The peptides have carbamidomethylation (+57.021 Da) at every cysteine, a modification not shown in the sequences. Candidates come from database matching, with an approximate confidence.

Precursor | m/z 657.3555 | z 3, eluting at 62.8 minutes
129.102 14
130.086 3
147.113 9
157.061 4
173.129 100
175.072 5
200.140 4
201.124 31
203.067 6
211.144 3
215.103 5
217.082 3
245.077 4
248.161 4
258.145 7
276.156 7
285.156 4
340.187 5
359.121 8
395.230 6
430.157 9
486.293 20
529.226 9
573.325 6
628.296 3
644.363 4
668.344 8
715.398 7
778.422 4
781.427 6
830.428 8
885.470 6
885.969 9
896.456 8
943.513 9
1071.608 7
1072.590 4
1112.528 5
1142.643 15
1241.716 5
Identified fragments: y(1) +K 147.113, y(2) +E 276.156, y(4) +PL 486.293, y(5) +S 573.325, y(6) +A 644.363, y(7) +A 715.398, y(8) +D 830.428, y(9) +I 943.513, y(10) +K 1071.608, y(11) +A 1142.643, y(12) +V 1241.716, y(15)^2 +ENA 778.422, y(17)^2 +VD 885.470, b(2) +TV 201.124, y(1)-H2O 129.102, y(1)-NH3 130.086, y(2)-H2O 258.145, a(2) 173.129, int AK 200.140, int PL 211.144, int VD 215.103, int DE-CO 217.082, int DE 245.077, int NAV 285.156, int PLE 340.187, int DEN 359.121, int DENA 430.157, y(17)^2 M+1 885.969
Best match: TVVDENAVAKIDAASPLEK (confident, 99%)
Mods: none | Monoisotopic mass: 1969.0368 Da | Order taken from the database: T1-V2, V3-D4, E5-A7, P16-L17

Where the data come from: Species: Homo sapiens. The sample: clinical group: histologically normal; time: adult; material: gallbladder; extract: basic reversed-phase peptide fractionation; method: basic reversed-phase fractionation, LTQ Orbitrap Elite; fraction: 02. Ion dissociation was performed by HCD.